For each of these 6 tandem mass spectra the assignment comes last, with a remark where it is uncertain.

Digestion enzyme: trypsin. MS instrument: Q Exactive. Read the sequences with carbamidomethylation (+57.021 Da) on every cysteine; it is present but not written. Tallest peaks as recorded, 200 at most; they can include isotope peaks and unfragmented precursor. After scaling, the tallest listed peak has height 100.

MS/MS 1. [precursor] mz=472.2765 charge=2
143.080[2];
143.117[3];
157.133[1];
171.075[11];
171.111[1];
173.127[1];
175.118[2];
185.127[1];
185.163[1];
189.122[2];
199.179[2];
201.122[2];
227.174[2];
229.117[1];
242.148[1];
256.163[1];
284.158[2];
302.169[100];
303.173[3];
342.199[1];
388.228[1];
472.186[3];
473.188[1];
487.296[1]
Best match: AAIAELQAR via the M+1 peak (0.50); anything else (0.50)
Annotation: 143.080 b2 | 175.118 y1 | 256.163 b3 | 487.296 y4

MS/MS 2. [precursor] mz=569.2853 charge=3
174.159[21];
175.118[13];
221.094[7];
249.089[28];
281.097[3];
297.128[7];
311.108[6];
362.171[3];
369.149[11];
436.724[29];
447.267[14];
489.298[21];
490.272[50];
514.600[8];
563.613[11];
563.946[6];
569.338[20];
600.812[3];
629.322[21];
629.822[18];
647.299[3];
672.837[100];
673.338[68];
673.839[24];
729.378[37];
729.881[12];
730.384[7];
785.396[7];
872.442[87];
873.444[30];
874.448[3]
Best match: M[+15.9949]TISGGSALPKEDIDR (0.90)
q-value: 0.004 | Specificity: one end was not made by the enzyme
Annotation: 175.118 y1 | 221.094 a2 | 249.089 b2 | 362.171 b3 | 436.724 y7++ | 563.613 p-NH3+++ | 563.946 p-NH3+++ isotope | 600.812 y11++ | 629.322 y12++ | 629.822 y12++ isotope | 647.299 y5 | 672.837 y13++ | 673.338 y13++ isotope | 673.839 y13++ 2nd isotope | 729.378 y14++ | 729.881 y14++ isotope | 730.384 y14++ 2nd isotope | 872.442 y7 | 873.444 y7 isotope | 874.448 y7 2nd isotope

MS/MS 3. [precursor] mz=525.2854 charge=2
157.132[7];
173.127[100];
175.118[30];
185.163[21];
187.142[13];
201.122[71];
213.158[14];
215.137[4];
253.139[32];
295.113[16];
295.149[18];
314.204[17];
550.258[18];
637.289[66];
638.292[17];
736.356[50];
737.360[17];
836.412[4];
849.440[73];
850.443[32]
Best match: TVIVSP[+15.9949]FDR (0.70); anything else (0.30)
Annotation: 173.127 a2 | 175.118 y1 | 185.163 internal-VI-CO | 201.122 b2 | 213.158 internal-VI | 314.204 b3 | 550.258 y4 | 637.289 y5 | 638.292 y5 isotope | 736.356 y6 | 737.360 y6 isotope | 849.440 y7 | 850.443 y7 isotope

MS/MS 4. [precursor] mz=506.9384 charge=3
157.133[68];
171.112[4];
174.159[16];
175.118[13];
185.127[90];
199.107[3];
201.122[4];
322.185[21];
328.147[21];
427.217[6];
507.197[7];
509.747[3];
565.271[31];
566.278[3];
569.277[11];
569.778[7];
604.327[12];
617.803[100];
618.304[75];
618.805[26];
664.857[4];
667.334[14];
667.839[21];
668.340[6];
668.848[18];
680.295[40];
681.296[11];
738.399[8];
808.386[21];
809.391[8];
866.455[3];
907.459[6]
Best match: IGVPTEIKDNEFR via the M+1 peak (0.99)
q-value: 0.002
Annotation: 171.112 b2 | 175.118 y1 | 322.185 y2 | 328.147 internal-PTE | 427.217 internal-VPTE | 565.271 y4 | 566.278 y4 isotope | 680.295 y5 | 681.296 y5 isotope | 808.386 y6 | 809.391 y6 isotope

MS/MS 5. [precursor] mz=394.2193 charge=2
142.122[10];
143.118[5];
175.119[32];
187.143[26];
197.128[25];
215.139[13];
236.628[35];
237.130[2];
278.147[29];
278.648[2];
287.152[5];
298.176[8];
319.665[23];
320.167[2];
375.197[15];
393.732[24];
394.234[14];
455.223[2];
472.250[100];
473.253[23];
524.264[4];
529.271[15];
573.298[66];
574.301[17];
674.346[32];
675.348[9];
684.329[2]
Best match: LTTPAQ[+0.9840]R (0.98)
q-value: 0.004
Annotation: 175.119 y1 | 187.143 a2 | 197.128 b2-H2O | 215.139 b2 | 236.628 y4++ | 237.130 y4++ isotope | 278.147 y5-H2O++ | 278.648 y5-H2O++ isotope | 287.152 y5++ | 298.176 b3-H2O | 375.197 y3 | 455.223 y4-NH3 | 472.250 y4 | 473.253 y4 isotope | 573.298 y5 | 574.301 y5 isotope | 674.346 y6 | 675.348 y6 isotope

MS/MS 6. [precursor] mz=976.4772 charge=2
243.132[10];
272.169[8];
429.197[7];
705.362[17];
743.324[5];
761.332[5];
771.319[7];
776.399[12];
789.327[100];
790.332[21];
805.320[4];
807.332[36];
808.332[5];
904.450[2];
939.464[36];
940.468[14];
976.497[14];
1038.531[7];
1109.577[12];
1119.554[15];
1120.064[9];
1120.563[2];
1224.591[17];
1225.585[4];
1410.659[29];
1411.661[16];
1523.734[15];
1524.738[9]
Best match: IEDALGEDAVYAGAAAFP[+15.9949]R (0.35); anything else (0.65)
Annotation: 243.132 b2 | 429.197 b4 | 705.362 y7 | 776.399 y8 | 939.464 y9 | 940.468 y9 isotope | 1038.531 y10 | 1109.577 y11 | 1224.591 y12 | 1225.585 y12 isotope | 1410.659 y14 | 1411.661 y14 isotope | 1523.734 y15 | 1524.738 y15 isotope